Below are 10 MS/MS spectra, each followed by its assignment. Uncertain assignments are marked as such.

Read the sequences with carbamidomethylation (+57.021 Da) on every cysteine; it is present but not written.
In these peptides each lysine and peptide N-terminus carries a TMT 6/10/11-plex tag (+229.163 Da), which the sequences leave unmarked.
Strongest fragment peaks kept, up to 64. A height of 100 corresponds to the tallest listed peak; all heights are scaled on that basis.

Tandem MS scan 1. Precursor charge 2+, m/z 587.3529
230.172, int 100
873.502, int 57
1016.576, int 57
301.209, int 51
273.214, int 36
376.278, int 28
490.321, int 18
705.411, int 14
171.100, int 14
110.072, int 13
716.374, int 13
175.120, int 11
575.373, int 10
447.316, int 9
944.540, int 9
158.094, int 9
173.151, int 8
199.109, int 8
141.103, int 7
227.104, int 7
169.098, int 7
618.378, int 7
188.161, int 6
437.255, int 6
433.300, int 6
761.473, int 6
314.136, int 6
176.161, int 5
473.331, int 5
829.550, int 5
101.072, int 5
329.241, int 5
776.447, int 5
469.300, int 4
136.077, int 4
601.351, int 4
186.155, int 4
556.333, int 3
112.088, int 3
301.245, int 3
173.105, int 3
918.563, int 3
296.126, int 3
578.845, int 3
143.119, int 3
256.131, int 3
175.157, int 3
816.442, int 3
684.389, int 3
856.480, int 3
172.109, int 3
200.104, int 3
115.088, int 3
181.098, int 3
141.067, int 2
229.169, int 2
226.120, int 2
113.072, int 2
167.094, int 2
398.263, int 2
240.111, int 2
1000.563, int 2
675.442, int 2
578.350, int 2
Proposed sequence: APASQGGK
Confidence: 98%
Explained intensity: 56%; Order taken from the database: none
Fragment matches:
230.172, int 100 whole tag
873.502, int 57 y7
1016.576, int 57 ?
301.209, int 51 b1
273.214, int 36 a1
376.278, int 28 y1
490.321, int 18 y3
705.411, int 14 y5
171.100, int 14 ?
110.072, int 13 ?
716.374, int 13 ?
175.120, int 11 ?
575.373, int 10 ?
447.316, int 9 ?
944.540, int 9 ?
158.094, int 9 ?
173.151, int 8 ?
199.109, int 8 ?
141.103, int 7 ?
227.104, int 7 ?
169.098, int 7 ?
618.378, int 7 y4
188.161, int 6 ?
437.255, int 6 y7++
433.300, int 6 y2
761.473, int 6 ?
314.136, int 6 ?
176.161, int 5 ?
473.331, int 5 ?
829.550, int 5 ?
101.072, int 5 immonium Q
329.241, int 5 ?
776.447, int 5 y6
469.300, int 4 b3
136.077, int 4 ?
601.351, int 4 y4-NH3
186.155, int 4 ?
556.333, int 3 b4
112.088, int 3 ?
301.245, int 3 ?
173.105, int 3 ?
918.563, int 3 ?
296.126, int 3 ?
578.845, int 3 precursor-NH3++
143.119, int 3 ?
256.131, int 3 internal PAS
175.157, int 3 ?
816.442, int 3 ?
684.389, int 3 b5
856.480, int 3 y7-NH3
172.109, int 3 ?
200.104, int 3 ?
115.088, int 3 ?
181.098, int 3 ?
141.067, int 2 ?
229.169, int 2 ?
226.120, int 2 ?
113.072, int 2 ?
167.094, int 2 ?
398.263, int 2 b2
240.111, int 2 ?
1000.563, int 2 ?
675.442, int 2 ?
578.350, int 2 precursor-H2O++

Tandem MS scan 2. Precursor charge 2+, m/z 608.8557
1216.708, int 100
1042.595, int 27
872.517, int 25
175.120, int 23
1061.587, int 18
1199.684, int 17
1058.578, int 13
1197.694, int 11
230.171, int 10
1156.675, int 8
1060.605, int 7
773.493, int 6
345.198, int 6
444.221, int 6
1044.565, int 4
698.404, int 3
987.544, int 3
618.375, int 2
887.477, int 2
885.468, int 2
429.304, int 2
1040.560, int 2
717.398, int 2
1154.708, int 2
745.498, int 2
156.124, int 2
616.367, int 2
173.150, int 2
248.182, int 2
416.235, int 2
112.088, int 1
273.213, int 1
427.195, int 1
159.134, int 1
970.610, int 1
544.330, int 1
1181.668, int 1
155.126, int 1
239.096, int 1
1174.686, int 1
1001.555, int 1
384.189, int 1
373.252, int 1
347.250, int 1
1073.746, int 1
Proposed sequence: not identified

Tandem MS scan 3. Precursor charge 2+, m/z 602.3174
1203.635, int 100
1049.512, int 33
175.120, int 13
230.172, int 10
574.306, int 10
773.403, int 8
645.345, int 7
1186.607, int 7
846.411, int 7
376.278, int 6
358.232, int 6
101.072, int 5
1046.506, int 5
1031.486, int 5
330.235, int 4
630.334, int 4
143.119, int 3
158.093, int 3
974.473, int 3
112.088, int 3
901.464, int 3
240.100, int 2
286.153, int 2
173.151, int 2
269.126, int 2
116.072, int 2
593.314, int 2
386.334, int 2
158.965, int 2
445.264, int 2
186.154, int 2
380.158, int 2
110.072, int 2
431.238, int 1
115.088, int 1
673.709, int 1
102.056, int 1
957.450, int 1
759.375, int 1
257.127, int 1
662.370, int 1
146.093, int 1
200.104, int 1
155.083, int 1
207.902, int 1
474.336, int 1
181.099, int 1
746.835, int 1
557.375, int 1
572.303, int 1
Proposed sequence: QSEAQQQR
Confidence: 98%
Explained intensity: 67%; Order taken from the database: none
Fragment matches:
1203.635, int 100 precursor
1049.512, int 33 ?
175.120, int 13 y1
230.172, int 10 whole tag
574.306, int 10 b3
773.403, int 8 b5
645.345, int 7 b4
1186.607, int 7 ?
846.411, int 7 y7
376.278, int 6 ?
358.232, int 6 b1
101.072, int 5 immonium Q
1046.506, int 5 ?
1031.486, int 5 ?
330.235, int 4 a1
630.334, int 4 y5
143.119, int 3 ?
158.093, int 3 y1-NH3
974.473, int 3 ?
112.088, int 3 immonium R-NH3
901.464, int 3 b6
240.100, int 2 ?
286.153, int 2 y2-NH3
173.151, int 2 ?
269.126, int 2 ?
116.072, int 2 ?
593.314, int 2 precursor-H2O++
386.334, int 2 ?
158.965, int 2 ?
445.264, int 2 b2
186.154, int 2 ?
380.158, int 2 ?
110.072, int 2 ?
431.238, int 1 y3
115.088, int 1 ?
673.709, int 1 ?
102.056, int 1 immonium E
957.450, int 1 ?
759.375, int 1 y6
257.127, int 1 ?
662.370, int 1 ?
146.093, int 1 ?
200.104, int 1 ?
155.083, int 1 ?
207.902, int 1 ?
474.336, int 1 ?
181.099, int 1 ?
746.835, int 1 ?
557.375, int 1 ?
572.303, int 1 ?

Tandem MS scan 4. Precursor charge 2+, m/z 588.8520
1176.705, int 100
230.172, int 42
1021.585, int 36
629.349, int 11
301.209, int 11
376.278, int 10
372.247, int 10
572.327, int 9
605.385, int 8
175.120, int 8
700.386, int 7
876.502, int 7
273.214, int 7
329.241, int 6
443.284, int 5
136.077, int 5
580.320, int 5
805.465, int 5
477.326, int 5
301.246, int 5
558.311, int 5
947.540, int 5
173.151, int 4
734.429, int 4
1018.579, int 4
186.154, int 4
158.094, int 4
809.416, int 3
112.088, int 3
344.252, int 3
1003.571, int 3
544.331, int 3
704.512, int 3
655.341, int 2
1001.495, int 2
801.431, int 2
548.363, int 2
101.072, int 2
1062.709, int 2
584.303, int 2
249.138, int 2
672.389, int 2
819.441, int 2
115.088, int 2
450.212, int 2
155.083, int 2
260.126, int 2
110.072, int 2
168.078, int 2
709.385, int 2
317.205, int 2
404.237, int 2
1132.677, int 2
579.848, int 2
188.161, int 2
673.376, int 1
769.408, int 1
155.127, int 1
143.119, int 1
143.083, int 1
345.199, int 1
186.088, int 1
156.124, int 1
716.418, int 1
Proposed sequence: AAAEGATK
Confidence: 98%
Explained intensity: 64%; Order taken from the database: none
Fragment matches:
1176.705, int 100 precursor
230.172, int 42 whole tag
1021.585, int 36 ?
629.349, int 11 b5
301.209, int 11 b1
376.278, int 10 y1
372.247, int 10 b2
572.327, int 9 b4
605.385, int 8 y4
175.120, int 8 ?
700.386, int 7 b6
876.502, int 7 y7
273.214, int 7 a1
329.241, int 6 ?
443.284, int 5 b3
136.077, int 5 ?
580.320, int 5 ?
805.465, int 5 y6
477.326, int 5 y2
301.246, int 5 ?
558.311, int 5 ?
947.540, int 5 ?
173.151, int 4 ?
734.429, int 4 y5
1018.579, int 4 ?
186.154, int 4 ?
158.094, int 4 ?
809.416, int 3 ?
112.088, int 3 ?
344.252, int 3 a2
1003.571, int 3 ?
544.331, int 3 a4
704.512, int 3 ?
655.341, int 2 ?
1001.495, int 2 ?
801.431, int 2 b7
548.363, int 2 y3
101.072, int 2 ?
1062.709, int 2 ?
584.303, int 2 ?
249.138, int 2 ?
672.389, int 2 a6
819.441, int 2 ?
115.088, int 2 ?
450.212, int 2 ?
155.083, int 2 ?
260.126, int 2 ?
110.072, int 2 ?
168.078, int 2 ?
709.385, int 2 ?
317.205, int 2 ?
404.237, int 2 ?
1132.677, int 2 ?
579.848, int 2 precursor-H2O++
188.161, int 2 ?
673.376, int 1 ?
769.408, int 1 ?
155.127, int 1 ?
143.119, int 1 ?
143.083, int 1 ?
345.199, int 1 ?
186.088, int 1 ?
156.124, int 1 ?
716.418, int 1 y5-H2O

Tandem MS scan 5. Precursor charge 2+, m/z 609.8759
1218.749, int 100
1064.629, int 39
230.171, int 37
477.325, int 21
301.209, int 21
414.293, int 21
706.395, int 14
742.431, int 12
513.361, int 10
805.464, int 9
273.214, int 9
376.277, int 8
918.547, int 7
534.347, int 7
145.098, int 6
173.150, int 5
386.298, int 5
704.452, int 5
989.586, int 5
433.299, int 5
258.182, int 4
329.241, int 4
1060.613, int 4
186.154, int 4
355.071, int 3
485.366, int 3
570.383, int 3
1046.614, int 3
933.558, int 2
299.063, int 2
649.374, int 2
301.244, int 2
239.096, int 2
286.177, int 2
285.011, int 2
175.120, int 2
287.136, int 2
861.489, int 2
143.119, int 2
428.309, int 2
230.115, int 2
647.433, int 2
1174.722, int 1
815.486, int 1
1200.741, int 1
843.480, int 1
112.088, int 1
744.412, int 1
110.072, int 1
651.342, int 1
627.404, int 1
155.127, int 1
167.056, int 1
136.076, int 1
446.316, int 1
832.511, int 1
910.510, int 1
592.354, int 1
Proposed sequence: ALVGGDTK
Confidence: 98%
Explained intensity: 68%; Order taken from the database: none
Fragment matches:
1218.749, int 100 precursor
1064.629, int 39 ?
230.171, int 37 whole tag
477.325, int 21 y2
301.209, int 21 b1
414.293, int 21 b2
706.395, int 14 y5
742.431, int 12 b6
513.361, int 10 b3
805.464, int 9 y6
273.214, int 9 a1
376.277, int 8 y1
918.547, int 7 y7
534.347, int 7 ?
145.098, int 6 ?
173.150, int 5 ?
386.298, int 5 a2
704.452, int 5 ?
989.586, int 5 ?
433.299, int 5 ?
258.182, int 4 ?
329.241, int 4 ?
1060.613, int 4 ?
186.154, int 4 ?
355.071, int 3 ?
485.366, int 3 a3
570.383, int 3 b4
1046.614, int 3 ?
933.558, int 2 ?
299.063, int 2 ?
649.374, int 2 y4
301.244, int 2 ?
239.096, int 2 ?
286.177, int 2 ?
285.011, int 2 ?
175.120, int 2 ?
287.136, int 2 ?
861.489, int 2 ?
143.119, int 2 ?
428.309, int 2 ?
230.115, int 2 ?
647.433, int 2 ?
1174.722, int 1 ?
815.486, int 1 a7
1200.741, int 1 ?
843.480, int 1 b7
112.088, int 1 ?
744.412, int 1 ?
110.072, int 1 ?
651.342, int 1 ?
627.404, int 1 b5
155.127, int 1 ?
167.056, int 1 ?
136.076, int 1 ?
446.316, int 1 ?
832.511, int 1 ?
910.510, int 1 ?
592.354, int 1 y3

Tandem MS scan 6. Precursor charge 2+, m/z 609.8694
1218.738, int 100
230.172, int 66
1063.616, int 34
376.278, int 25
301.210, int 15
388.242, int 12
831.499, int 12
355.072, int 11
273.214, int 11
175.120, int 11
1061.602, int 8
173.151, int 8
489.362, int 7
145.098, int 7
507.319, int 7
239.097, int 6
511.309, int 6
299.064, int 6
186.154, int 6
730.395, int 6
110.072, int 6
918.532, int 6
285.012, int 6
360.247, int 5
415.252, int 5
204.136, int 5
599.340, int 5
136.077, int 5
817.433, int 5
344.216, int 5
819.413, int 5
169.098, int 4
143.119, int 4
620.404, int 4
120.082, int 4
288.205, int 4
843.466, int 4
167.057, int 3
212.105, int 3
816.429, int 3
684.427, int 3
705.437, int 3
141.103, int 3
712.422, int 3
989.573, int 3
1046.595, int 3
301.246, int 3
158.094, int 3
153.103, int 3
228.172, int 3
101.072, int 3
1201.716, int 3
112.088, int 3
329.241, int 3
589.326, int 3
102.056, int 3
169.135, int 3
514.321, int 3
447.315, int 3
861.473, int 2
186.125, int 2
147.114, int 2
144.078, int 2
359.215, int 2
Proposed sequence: ASPNLMK
Confidence: 75%
Close rivals: something unlisted, probability 25%
Fragment matches:
1218.738, int 100 precursor
230.172, int 66 whole tag
1063.616, int 34 ?
376.278, int 25 y1
301.210, int 15 b1
388.242, int 12 b2
831.499, int 12 y5
355.072, int 11 ?
273.214, int 11 a1
175.120, int 11 ?
1061.602, int 8 ?
173.151, int 8 ?
489.362, int 7 ?
145.098, int 7 ?
507.319, int 7 y2
239.097, int 6 ?
511.309, int 6 ?
299.064, int 6 ?
186.154, int 6 ?
730.395, int 6 ?
110.072, int 6 ?
918.532, int 6 y6
285.012, int 6 ?
360.247, int 5 a2
415.252, int 5 ?
204.136, int 5 ?
599.340, int 5 b4
136.077, int 5 ?
817.433, int 5 ?
344.216, int 5 ?
819.413, int 5 ?
169.098, int 4 ?
143.119, int 4 ?
620.404, int 4 y3
120.082, int 4 ?
288.205, int 4 ?
843.466, int 4 b6
167.057, int 3 ?
212.105, int 3 ?
816.429, int 3 ?
684.427, int 3 a5
705.437, int 3 ?
141.103, int 3 ?
712.422, int 3 b5
989.573, int 3 ?
1046.595, int 3 ?
301.246, int 3 ?
158.094, int 3 ?
153.103, int 3 ?
228.172, int 3 ?
101.072, int 3 ?
1201.716, int 3 ?
112.088, int 3 ?
329.241, int 3 ?
589.326, int 3 ?
102.056, int 3 ?
169.135, int 3 ?
514.321, int 3 ?
447.315, int 3 ?
861.473, int 2 ?
186.125, int 2 ?
147.114, int 2 ?
144.078, int 2 ?
359.215, int 2 y4-NH3++

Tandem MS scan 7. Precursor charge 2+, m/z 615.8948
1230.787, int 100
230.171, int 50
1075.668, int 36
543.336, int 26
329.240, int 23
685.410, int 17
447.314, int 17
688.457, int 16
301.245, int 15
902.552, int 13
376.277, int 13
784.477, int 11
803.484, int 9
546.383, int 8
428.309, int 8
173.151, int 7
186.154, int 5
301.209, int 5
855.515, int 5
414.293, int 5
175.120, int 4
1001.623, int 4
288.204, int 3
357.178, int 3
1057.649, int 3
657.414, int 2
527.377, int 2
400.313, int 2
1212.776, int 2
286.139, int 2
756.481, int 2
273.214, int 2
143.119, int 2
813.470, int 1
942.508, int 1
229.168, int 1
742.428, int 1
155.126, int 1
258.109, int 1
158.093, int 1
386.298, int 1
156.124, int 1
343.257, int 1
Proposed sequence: VVDAAVAK
Confidence: 85%
Close rivals: something unlisted, probability 15%
Explained intensity: 79%; Order taken from the database: none
Fragment matches:
1230.787, int 100 precursor
230.171, int 50 whole tag
1075.668, int 36 ?
543.336, int 26 b3
329.240, int 23 b1
685.410, int 17 b5
447.314, int 17 y2
688.457, int 16 y5
301.245, int 15 a1
902.552, int 13 y7
376.277, int 13 y1
784.477, int 11 b6
803.484, int 9 y6
546.383, int 8 y3
428.309, int 8 b2
173.151, int 7 ?
186.154, int 5 ?
301.209, int 5 ?
855.515, int 5 b7
414.293, int 5 ?
175.120, int 4 ?
1001.623, int 4 ?
288.204, int 3 ?
357.178, int 3 internal VDAA
1057.649, int 3 ?
657.414, int 2 a5
527.377, int 2 ?
400.313, int 2 a2
1212.776, int 2 ?
286.139, int 2 internal VDA
756.481, int 2 a6
273.214, int 2 ?
143.119, int 2 ?
813.470, int 1 ?
942.508, int 1 ?
229.168, int 1 ?
742.428, int 1 ?
155.126, int 1 ?
258.109, int 1 internal DAA
158.093, int 1 ?
386.298, int 1 ?
156.124, int 1 ?
343.257, int 1 ?

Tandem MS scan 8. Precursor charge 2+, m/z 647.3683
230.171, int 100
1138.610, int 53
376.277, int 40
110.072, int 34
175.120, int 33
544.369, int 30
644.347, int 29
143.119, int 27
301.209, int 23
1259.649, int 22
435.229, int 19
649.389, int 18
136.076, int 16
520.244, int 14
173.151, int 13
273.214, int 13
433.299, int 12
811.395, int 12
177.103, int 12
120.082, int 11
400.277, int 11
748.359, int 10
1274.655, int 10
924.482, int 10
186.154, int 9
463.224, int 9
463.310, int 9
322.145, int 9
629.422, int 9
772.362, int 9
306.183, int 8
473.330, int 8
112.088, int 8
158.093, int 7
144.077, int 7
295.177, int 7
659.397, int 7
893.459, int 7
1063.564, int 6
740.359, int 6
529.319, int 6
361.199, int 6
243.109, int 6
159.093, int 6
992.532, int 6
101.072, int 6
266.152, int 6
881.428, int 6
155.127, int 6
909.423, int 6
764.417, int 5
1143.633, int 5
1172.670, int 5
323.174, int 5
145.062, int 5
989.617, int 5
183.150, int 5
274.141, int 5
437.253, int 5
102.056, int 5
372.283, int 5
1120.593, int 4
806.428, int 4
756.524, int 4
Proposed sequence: unidentified

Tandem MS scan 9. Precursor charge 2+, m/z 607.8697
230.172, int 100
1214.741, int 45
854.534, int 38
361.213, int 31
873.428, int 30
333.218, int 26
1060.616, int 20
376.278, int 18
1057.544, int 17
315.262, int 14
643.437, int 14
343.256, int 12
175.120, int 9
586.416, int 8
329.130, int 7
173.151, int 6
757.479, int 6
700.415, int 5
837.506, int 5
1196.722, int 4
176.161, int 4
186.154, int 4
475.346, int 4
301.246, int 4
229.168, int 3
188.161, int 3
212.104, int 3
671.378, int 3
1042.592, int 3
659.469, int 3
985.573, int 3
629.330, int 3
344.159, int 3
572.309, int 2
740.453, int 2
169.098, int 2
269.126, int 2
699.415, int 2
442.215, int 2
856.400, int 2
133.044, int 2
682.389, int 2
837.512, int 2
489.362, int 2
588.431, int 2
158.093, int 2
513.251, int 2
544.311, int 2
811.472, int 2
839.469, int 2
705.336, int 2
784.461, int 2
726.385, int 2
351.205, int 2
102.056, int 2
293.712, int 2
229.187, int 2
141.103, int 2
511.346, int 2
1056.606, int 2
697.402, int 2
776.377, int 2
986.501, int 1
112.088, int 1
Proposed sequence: MPNGPLK
Confidence: 95%
Explained intensity: 60%; Order taken from the database: none
Fragment matches:
230.172, int 100 whole tag
1214.741, int 45 precursor
854.534, int 38 y6
361.213, int 31 b1
873.428, int 30 ?
333.218, int 26 a1
1060.616, int 20 ?
376.278, int 18 y1
1057.544, int 17 ?
315.262, int 14 ?
643.437, int 14 y4
343.256, int 12 ?
175.120, int 9 ?
586.416, int 8 y3
329.130, int 7 ?
173.151, int 6 ?
757.479, int 6 y5
700.415, int 5 ?
837.506, int 5 y6-NH3
1196.722, int 4 ?
176.161, int 4 ?
186.154, int 4 ?
475.346, int 4 ?
301.246, int 4 ?
229.168, int 3 ?
188.161, int 3 ?
212.104, int 3 ?
671.378, int 3 ?
1042.592, int 3 ?
659.469, int 3 ?
985.573, int 3 ?
629.330, int 3 b4
344.159, int 3 ?
572.309, int 2 b3
740.453, int 2 y5-NH3
169.098, int 2 ?
269.126, int 2 internal PNG
699.415, int 2 ?
442.215, int 2 ?
856.400, int 2 ?
133.044, int 2 ?
682.389, int 2 ?
837.512, int 2 ?
489.362, int 2 y2
588.431, int 2 ?
158.093, int 2 ?
513.251, int 2 ?
544.311, int 2 a3
811.472, int 2 a6
839.469, int 2 b6
705.336, int 2 ?
784.461, int 2 ?
726.385, int 2 b5
351.205, int 2 ?
102.056, int 2 ?
293.712, int 2 ?
229.187, int 2 ?
141.103, int 2 ?
511.346, int 2 ?
1056.606, int 2 ?
697.402, int 2 ?
776.377, int 2 ?
986.501, int 1 ?
112.088, int 1 ?

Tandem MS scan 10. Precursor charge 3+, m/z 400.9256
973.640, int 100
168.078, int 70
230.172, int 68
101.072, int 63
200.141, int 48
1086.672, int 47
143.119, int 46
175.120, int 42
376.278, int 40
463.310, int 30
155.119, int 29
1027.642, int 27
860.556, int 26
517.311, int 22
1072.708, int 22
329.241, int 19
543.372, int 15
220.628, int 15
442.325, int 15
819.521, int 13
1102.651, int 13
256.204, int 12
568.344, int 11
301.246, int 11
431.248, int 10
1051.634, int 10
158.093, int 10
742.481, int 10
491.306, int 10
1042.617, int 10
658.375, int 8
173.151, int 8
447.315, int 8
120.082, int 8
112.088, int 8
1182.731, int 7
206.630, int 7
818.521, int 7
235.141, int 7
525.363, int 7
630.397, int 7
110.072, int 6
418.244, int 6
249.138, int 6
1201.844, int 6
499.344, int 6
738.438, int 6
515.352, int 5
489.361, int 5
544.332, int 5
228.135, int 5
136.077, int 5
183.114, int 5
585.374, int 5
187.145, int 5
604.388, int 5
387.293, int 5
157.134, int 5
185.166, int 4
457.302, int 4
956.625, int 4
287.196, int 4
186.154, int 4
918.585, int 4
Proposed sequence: none found

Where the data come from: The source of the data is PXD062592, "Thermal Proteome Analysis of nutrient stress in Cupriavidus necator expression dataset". The specimen is from Cupriavidus necator H16. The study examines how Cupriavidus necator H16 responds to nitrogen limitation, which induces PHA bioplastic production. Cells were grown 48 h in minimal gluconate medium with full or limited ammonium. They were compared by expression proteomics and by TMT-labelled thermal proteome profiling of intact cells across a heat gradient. Proteins were digested with trypsin. The instrument was Q Exactive. Fragment peaks have been charge-reduced to 1+ wherever their charge could be determined.